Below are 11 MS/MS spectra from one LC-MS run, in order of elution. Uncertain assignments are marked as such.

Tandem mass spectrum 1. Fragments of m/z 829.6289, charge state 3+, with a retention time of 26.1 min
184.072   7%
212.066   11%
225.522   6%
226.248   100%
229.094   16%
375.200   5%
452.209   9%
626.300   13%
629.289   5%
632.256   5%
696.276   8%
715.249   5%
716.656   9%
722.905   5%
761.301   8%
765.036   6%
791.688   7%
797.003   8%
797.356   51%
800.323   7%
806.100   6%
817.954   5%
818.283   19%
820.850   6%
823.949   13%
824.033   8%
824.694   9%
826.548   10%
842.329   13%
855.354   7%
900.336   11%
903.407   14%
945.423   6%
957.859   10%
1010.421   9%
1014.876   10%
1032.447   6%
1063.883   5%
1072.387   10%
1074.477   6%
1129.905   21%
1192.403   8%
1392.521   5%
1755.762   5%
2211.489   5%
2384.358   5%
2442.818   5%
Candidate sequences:
1. NNDDDDDYEEDDEGGYGGHGGGGK, probability 90%
Precursor mass error: -0.1 ppm
Fragment matches:
y5	375.200
y8	626.300
y11	903.407
y11++	452.209
y12	1032.447
y15++	696.276
y17++	842.329
y20++	1014.876
y21++	1072.387
y22++	1129.905
b2	229.094
y21-NH3++	1063.883
b2-NH3	212.066
p-NH3+++	823.949

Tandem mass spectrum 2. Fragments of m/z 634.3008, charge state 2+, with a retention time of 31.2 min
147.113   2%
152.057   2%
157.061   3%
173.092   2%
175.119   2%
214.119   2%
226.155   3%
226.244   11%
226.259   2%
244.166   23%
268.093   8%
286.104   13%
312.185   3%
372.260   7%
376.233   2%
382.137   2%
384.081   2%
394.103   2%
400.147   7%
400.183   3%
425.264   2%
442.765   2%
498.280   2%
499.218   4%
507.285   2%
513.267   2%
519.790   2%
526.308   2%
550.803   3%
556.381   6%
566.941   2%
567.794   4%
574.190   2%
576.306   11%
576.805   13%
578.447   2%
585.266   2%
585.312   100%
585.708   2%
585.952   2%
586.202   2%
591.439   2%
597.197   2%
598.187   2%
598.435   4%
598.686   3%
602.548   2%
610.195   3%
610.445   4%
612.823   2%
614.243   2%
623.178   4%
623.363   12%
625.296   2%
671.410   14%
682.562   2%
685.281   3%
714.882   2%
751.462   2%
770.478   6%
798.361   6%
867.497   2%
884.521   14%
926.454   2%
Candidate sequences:
1. S[+79.9663]SENVDALKPK, probability 95%
2. SS[+79.9663]ENVDALKPK, probability 5%
Positional isomers that this scan does not fully resolve.
Precursor mass error: +1.1 ppm
Fragment matches, assuming the first:
y1	147.113
y2	244.166
y3	372.260
y5	556.381
y6	671.410
y7	770.478
y8	884.521
y8++	442.765
y9++	507.285
y10++	550.803
b3	384.081
b5	597.197
y2-H2O	226.155
y8-NH3	867.497
y9-H2O++	498.280
b2-H3PO4	157.061
b3-H3PO4	286.104
b4-H3PO4	400.147
b5-H3PO4	499.218
b6-H3PO4	614.243
b7-H3PO4	685.281
b8-H3PO4	798.361
b9-H3PO4	926.454
p-H3PO4++	585.312
p-H2O++	625.296
int. NV	214.119
int. NVDA	400.183

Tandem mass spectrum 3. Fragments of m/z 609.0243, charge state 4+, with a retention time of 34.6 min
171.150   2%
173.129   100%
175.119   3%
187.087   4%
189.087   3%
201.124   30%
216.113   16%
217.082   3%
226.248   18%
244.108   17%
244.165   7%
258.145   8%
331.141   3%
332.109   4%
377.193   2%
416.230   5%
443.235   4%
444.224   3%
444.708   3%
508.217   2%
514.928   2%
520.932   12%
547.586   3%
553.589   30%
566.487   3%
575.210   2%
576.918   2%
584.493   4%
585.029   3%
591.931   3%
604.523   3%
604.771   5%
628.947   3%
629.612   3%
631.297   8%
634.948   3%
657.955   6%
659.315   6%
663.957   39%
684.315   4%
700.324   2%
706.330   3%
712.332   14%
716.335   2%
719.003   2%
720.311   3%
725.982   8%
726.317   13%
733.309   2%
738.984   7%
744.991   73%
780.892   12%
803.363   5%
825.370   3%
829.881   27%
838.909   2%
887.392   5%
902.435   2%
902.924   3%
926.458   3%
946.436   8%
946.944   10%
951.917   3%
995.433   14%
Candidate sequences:
1. SLGWSEDPGHHENVHSRPS[+79.9663]PK, probability 95%
Precursor mass error: +0.9 ppm
Fragment matches:
y2	244.165
y4	508.217
y7++	444.708
y11++	684.315
y14++	829.881
y14+++	553.589
y15++	887.392
y15+++	591.931
y16++	951.917
y16+++	634.948
y17++	995.433
y17+++	663.957
y18+++	725.982
y19+++	744.991
b2	201.124
b3	258.145
b4	444.224
y14-H3PO4++	780.892
y16-H3PO4++	902.924
y17-H3PO4++	946.436
a2	173.129
a4	416.230
p-H2O++++	604.523
p-NH3++++	604.771
int. SE-CO	189.087
int. GW-CO	216.113
int. SE	217.082
int. GW	244.108
int. GWS	331.141
int. SED	332.109
y18+++ isotope	726.317
y17-H3PO4++ isotope	946.944

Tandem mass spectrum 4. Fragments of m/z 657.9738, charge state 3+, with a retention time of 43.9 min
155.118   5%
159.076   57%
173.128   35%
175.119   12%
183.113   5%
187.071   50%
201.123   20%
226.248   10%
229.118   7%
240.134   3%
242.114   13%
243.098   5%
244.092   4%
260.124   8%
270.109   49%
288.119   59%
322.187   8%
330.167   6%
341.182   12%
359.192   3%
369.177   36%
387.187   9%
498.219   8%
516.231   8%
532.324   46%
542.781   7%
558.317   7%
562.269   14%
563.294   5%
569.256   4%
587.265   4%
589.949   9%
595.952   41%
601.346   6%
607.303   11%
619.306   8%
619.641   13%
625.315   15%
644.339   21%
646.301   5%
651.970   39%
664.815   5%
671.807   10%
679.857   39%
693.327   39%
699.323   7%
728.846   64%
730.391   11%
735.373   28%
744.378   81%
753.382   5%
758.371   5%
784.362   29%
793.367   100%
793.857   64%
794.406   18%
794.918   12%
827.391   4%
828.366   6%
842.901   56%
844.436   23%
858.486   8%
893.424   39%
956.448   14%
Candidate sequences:
1. DATVEAGDEKKES[+79.9663]PIFR, probability 99%
Precursor mass error: +0.5 ppm
Fragment matches:
y1	175.119
y2	322.187
y4	532.324
y5	699.323
y6	828.366
y8++	542.781
y9++	607.303
y10++	664.815
y11++	693.327
y12++	728.846
y13++	793.367
y14++	842.901
y14+++	562.269
y15++	893.424
y15+++	595.952
b2	187.071
b3	288.119
b4	387.187
b5	516.231
b6	587.265
y5-H3PO4	601.346
y6-H3PO4	730.391
y7-H3PO4	858.486
y9-H3PO4++	558.317
y11-H3PO4++	644.339
y12-H3PO4++	679.857
y13-H3PO4++	744.378
y13-H2O++	784.362
y15-H3PO4++	844.436
b3-H2O	270.109
b4-H2O	369.177
b5-H2O	498.219
b6-H2O	569.256
b13-H3PO4++	671.807
a2	159.076
a3	260.124
a4	359.192
p-H3PO4+++	625.315
p-H2O+++	651.970
int. TV-CO	173.128
int. TV-H2O	183.113
int. TV	201.123
int. VE	229.118
int. AGD	244.092
int. TVE	330.167

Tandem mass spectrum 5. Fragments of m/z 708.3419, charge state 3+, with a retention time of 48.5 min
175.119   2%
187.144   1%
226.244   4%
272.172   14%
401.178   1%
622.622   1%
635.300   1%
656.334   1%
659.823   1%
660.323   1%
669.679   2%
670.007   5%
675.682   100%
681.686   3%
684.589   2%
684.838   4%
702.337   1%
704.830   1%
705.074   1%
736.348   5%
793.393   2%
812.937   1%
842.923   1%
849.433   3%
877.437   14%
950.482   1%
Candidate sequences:
1. RDELRPVNASTGSAMVS[+79.9663]PR, probability 90%
Precursor mass error: +2.3 ppm
Fragment matches:
y1	175.119
y2	272.172
b3	401.178
b15++	793.393
b16++	842.923
y16-H3PO4++	812.937
b17-H3PO4++	877.437
p-H3PO4+++	675.682
p-H2O+++	702.337

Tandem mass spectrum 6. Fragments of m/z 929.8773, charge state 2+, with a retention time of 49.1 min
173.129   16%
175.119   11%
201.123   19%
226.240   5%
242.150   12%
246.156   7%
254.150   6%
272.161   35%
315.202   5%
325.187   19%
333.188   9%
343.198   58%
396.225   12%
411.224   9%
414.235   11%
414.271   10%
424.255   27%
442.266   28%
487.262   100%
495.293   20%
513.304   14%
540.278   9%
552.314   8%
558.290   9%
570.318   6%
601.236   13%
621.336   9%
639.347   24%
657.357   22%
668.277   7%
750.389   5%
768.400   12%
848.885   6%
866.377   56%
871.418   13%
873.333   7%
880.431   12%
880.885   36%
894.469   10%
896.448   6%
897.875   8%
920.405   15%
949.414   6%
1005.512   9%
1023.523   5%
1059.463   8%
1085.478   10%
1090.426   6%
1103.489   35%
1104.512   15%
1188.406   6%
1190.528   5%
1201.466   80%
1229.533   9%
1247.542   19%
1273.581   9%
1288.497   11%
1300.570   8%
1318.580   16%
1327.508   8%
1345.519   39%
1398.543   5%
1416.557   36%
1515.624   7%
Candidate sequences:
1. LPAEIM[+15.9949]GEDS[+79.9663]EEEGTR, probability 85%
Precursor mass error: +3.3 ppm | From protein: Probable folate-biopterin transporter 5 (At5g25040, F4KIL8) | Location: 463-478
Fragment matches:
y1	175.119
y3	333.188
y10	1188.406
y15++	873.333
b4	411.224
y10-H3PO4	1090.426
p-H3PO4++	880.885
p-CH4SO++	897.875

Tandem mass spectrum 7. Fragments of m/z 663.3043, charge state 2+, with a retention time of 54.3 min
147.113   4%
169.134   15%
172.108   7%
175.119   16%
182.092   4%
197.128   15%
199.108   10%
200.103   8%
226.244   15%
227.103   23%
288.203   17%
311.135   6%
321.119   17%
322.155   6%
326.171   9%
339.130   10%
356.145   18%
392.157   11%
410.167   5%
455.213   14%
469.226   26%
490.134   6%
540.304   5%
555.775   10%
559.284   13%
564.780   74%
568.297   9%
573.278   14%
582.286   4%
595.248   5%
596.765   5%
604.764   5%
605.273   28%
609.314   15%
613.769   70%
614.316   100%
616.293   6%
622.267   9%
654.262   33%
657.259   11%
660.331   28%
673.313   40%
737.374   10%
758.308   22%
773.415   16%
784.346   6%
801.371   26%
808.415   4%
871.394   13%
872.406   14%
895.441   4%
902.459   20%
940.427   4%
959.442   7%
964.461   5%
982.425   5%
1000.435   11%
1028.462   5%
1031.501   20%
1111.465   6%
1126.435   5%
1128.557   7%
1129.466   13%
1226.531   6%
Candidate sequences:
1. VPEELTSDS[+79.9663]LR, probability 70%
2. VPEELTS[+79.9663]DSLR, probability 25%
Positional isomers that this scan does not fully resolve.
Fragment matches, assuming the first:
y1	175.119
y2	288.203
y5	657.259
y6	758.308
y8	1000.435
y10	1226.531
y10++	613.769
b2	197.128
b3	326.171
b4	455.213
b5	568.297
y5-H3PO4	559.284
y6-H3PO4	660.331
y7-H3PO4	773.415
y8-H3PO4	902.459
y8-H2O	982.425
y9-H3PO4	1031.501
y9-H2O	1111.465
y10-H3PO4	1128.557
y10-H3PO4++	564.780
y10-H2O++	604.764
b9-H3PO4	940.427
a2	169.134
a5	540.304
p-H3PO4++	614.316
int. PE-CO	199.108
int. PE	227.103
int. PEE	356.145
int. PEEL	469.226

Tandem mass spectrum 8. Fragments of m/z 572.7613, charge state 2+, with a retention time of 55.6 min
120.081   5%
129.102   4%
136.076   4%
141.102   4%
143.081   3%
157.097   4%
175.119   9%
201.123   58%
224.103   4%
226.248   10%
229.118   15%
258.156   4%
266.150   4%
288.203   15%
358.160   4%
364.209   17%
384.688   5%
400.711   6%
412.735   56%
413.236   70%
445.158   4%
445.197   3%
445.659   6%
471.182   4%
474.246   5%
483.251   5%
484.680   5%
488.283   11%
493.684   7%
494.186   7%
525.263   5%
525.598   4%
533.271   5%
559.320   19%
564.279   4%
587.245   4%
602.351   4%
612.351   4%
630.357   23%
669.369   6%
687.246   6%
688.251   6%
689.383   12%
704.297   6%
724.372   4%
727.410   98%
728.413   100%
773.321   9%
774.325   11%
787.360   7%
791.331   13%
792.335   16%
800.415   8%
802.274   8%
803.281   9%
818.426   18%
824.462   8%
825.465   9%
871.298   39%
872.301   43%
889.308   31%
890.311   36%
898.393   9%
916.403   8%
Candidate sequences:
1. DIESLSSVS[+79.9663]K, probability 40%
2. DIESLS[+79.9663]SVSK, probability 35%
3. DIESLSS[+79.9663]VSK, probability 15%
Positional isomers that this scan does not fully resolve.
Fragment matches, assuming the first:
y5	587.245
y7	787.360
y8	916.403
b2	229.118
b3	358.160
b4	445.197
y1-H2O	129.102
y6-H3PO4	602.351
y7-H3PO4	689.383
y8-H3PO4	818.426
y8-H2O	898.393
a2	201.123

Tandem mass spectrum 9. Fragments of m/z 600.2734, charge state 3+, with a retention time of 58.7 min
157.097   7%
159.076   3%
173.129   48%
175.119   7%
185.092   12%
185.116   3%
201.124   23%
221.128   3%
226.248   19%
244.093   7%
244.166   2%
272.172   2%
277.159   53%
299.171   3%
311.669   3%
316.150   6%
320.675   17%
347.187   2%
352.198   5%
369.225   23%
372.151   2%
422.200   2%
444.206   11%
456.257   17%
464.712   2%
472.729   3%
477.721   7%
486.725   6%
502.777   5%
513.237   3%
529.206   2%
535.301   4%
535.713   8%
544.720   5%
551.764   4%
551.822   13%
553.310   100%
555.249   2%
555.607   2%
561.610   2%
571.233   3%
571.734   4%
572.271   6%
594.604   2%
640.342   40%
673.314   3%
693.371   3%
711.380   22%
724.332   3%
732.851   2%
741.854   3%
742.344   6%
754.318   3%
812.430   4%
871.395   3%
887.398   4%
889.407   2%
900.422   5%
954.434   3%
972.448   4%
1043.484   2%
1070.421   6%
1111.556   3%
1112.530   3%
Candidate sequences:
1. SLDQQTS[+79.9663]FTASPSPPR, probability 95%
Precursor mass error: +2.7 ppm
Fragment matches:
y1	175.119
y2	272.172
y3	369.225
y3++	185.116
y4	456.257
y5	553.310
y5++	277.159
y6	640.342
y6++	320.675
y7	711.380
y8	812.430
b2	201.124
b3	316.150
b4	444.206
b5	572.271
b6	673.314
y3-NH3	352.198
y5-H2O	535.301
y6-H2O++	311.669
y7-H2O	693.371
y7-H2O++	347.187
b8-H3PO4	889.407
b9-H2O	1070.421
a2	173.129
int. SP-CO	157.097
int. AS	159.076
int. SP	185.092
int. DQ	244.093
int. DQQ	372.151

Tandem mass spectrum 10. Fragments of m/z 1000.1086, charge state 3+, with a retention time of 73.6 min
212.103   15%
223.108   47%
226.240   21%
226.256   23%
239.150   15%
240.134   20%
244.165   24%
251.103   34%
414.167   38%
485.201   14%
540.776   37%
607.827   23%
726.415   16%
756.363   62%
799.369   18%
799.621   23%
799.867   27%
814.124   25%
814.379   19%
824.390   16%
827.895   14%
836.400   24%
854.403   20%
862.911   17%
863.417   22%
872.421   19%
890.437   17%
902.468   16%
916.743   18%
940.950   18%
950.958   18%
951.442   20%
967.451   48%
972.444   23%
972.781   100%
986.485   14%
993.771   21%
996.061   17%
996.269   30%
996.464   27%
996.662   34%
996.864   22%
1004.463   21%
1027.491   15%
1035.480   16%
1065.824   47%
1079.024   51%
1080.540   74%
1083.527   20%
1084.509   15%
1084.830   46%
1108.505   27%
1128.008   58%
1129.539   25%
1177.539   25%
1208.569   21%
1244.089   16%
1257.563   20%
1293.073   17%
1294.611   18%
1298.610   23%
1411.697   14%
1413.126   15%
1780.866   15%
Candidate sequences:
1. SYYAC[+57.0215]VGESTHAYQS[+79.9663]PSKDLSAINNR, probability 70%
2. SYYAC[+57.0215]VGESTHAYQSPS[+79.9663]KDLSAINNR, probability 15%
Positional isomers that this scan does not fully resolve.
Fragment matches, assuming the first:
y8	902.468
y11++	607.827
y15++	872.421
y16++	940.950
y20++	1128.008
y21++	1177.539
y22++	1257.563
y23++	1293.073
y24+++	916.743
b2	251.103
b3	414.167
b4	485.201
y14-H2O++	827.895
y20-H3PO4++	1079.024
y22-H3PO4++	1208.569
y23-H3PO4++	1244.089
a2	223.108
p-H3PO4+++	967.451

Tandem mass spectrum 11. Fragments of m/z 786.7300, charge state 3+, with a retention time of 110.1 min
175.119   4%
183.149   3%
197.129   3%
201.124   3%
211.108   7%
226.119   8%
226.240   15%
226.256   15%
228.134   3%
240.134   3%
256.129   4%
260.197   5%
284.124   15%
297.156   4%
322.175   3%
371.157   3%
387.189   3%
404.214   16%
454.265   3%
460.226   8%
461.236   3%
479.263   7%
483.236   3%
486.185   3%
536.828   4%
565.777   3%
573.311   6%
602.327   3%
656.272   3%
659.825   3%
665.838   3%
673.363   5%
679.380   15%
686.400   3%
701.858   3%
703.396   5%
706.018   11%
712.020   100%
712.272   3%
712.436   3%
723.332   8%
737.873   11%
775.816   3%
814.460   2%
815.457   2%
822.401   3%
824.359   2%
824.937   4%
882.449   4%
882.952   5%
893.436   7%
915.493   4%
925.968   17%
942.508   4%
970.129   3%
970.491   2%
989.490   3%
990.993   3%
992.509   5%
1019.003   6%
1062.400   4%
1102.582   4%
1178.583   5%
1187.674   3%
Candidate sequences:
1. [-17.0265]-QLPGESDQDFADFSSKILHLK, probability 90%
Precursor mass error: +6.0 ppm
Fragment matches:
y2	260.197
y9++	536.828
y10	1187.674
y12++	703.396
y14++	824.937
y15++	882.449
y16++	925.968
y18++	1019.003
y19+++	712.020
b3	322.175
a2	197.129
y15++ isotope	882.952

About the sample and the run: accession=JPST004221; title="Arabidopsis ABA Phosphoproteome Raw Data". Organism: Arabidopsis thaliana. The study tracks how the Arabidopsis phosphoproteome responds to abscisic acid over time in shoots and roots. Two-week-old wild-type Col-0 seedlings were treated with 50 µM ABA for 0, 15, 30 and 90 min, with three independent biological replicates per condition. The digest was prepared with trypsin. Tandem mass spectra were obtained on Q Exactive by means of HCD fragmentation.